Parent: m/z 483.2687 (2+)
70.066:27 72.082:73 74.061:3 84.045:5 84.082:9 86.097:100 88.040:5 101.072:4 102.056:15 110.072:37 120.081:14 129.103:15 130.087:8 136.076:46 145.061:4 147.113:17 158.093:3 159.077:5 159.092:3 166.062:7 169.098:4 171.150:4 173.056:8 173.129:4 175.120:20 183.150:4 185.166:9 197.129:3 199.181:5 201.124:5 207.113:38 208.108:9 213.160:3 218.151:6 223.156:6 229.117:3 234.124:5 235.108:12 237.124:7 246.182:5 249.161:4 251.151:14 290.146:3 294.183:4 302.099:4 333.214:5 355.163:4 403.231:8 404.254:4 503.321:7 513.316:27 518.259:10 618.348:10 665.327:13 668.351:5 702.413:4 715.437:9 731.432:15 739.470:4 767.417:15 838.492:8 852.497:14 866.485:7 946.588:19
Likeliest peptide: AYLDVASVK
Assignment confidence: 0.99
Modifications: none
Molecular formula: C44H72N10O14
Matched intensity: 49%
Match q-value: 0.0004
Taxon: Streptomyces rimosus
Order not fixed by the main ion series: A1-Y2
Assignments:
m/z 72.082: imm. V
m/z 84.082: imm. K-NH3
m/z 86.097: imm. L/I
m/z 88.040: imm. D
m/z 129.103: y1-H2O
m/z 130.087: y1-NH3
m/z 136.076: imm. Y
m/z 147.113: y1
m/z 159.077: AS internal
m/z 201.124: LD-CO internal
m/z 207.113: a2
m/z 229.117: LD internal
m/z 235.108: b2
m/z 246.182: y2
m/z 333.214: y3
m/z 404.254: y4
m/z 503.321: y5
m/z 618.348: y6
m/z 731.432: y7

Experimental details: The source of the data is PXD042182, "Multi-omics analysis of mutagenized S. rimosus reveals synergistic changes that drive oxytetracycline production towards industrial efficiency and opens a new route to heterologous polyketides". The sample comes from Streptomyces rimosus subsp. rimosus. Experimental condition: material: cells. Digestion: trypsin. Acquisition instrument: Q Exactive HF. Processing: isotope clusters collapsed and converted to charge 1; other peaks left as measured.